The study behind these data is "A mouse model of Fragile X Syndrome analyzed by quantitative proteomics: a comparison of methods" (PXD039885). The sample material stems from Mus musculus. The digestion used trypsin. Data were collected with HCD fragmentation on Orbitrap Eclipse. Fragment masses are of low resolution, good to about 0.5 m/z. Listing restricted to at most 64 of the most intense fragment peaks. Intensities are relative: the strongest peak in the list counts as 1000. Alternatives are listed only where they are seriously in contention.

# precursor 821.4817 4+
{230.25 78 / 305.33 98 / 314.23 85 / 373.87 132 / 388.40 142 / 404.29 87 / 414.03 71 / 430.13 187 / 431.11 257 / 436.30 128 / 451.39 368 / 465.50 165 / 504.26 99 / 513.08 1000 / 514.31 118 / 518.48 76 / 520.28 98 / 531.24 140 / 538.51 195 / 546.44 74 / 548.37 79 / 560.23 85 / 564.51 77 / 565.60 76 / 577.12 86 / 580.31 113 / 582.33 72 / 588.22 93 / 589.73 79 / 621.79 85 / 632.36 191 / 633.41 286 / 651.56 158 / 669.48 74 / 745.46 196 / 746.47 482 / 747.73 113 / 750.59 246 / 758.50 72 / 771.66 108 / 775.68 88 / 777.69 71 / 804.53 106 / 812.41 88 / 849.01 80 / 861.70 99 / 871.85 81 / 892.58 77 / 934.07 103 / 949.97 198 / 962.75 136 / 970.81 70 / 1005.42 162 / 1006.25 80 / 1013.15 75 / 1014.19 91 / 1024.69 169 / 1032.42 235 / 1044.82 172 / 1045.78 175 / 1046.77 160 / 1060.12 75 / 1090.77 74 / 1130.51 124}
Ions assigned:
451.39 → y1 +K(tmtpro)
1024.69 → y6
513.08 → y6(2+)
934.07 → y11(2+)
520.28 → b2 +(tmtpro)-SQ
633.41 → b3 +L
746.47 → b4 +I
962.75 → b6 +TD
758.50 → b11(2+)
1032.42 → b13(2+) +K(tmtpro)D
1130.51 → b15(2+) +PV
812.41 → y4-H2O
Hits:
1. (tmtpro)-SQLITDIIDIVK(tmtpro)DPVPPSEYK(tmtpro) (confidence 99%)
PTMs: a TMTpro tag on the N-terminus, a TMTpro tag on K12 and a TMTpro tag on K21
Elemental formula: C132[13C]21H251N27[15N]6O44
Calculated monoisotopic mass: 3281.8944 Da
Error: +1.0 ppm
Bonds covered: 9 of 20
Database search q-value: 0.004
Protein: Membrane-associated phosphatidylinositol transfer protein 2 (Pitpnm2, Q6ZPQ6)
Protein positions: 134-154
Species: Mus musculus